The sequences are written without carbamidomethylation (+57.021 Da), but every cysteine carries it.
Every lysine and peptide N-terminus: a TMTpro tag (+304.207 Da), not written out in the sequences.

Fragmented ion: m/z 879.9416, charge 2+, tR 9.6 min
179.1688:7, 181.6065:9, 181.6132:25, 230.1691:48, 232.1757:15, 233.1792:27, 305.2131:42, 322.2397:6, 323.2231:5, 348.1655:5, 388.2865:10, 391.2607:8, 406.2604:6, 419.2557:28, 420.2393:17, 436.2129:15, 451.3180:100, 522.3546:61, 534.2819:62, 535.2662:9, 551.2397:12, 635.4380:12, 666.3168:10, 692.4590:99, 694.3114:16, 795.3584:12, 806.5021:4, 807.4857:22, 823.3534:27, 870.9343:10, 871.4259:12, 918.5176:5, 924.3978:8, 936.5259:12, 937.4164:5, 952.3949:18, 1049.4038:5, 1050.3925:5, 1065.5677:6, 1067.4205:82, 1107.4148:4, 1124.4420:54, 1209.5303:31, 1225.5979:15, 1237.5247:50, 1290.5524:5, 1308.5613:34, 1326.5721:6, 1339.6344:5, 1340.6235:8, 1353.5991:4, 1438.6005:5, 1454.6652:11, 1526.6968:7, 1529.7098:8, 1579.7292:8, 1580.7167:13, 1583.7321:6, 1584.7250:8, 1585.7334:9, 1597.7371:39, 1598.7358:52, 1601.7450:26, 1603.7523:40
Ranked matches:
1) NDCEEN[Deamidated]GLAK | 99%
Calculated mass: 1757.8751 Da | Error: -3.7 ppm | Bonds covered: 9 of 9 | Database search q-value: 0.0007 | Protein: 17S U2 SnRNP complex component HTATSF1 (HTATSF1, O43719) | Protein's organism: Homo sapiens | Neutral mass: 1757.869 Da
Identified fragments: intact tag = 305.2131, a1 = 391.2607, b1 = 419.2557, y1 = 451.3180, y2 = 522.3546, b2 = 534.2819, y3 = 635.4380, a3 = 666.3168, y4 = 692.4590, b3 = 694.3114, a4 = 795.3584, y5 = 807.4857, b4 = 823.3534, parent-H2O²⁺ = 870.9343, parent-NH3²⁺ = 871.4259, y6-H2O = 918.5176, a5 = 924.3978, y6 = 936.5259, b5 = 952.3949, b6-H2O = 1049.4038, b6-NH3 = 1050.3925, y7 = 1065.5677, b6 = 1067.4205, b7-NH3 = 1107.4148, b7 = 1124.4420, a8 = 1209.5303, y8 = 1225.5979, b8 = 1237.5247, b9-H2O = 1290.5524, b9 = 1308.5613, y9 = 1340.6235

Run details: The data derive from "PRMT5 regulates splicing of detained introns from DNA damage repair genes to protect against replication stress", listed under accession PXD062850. Organism of origin: Homo sapiens. Conditions of this sample: material: Merkel cell carcinoma cells. The proteins underwent trypsin digestion. Acquired on Orbitrap Eclipse with HCD.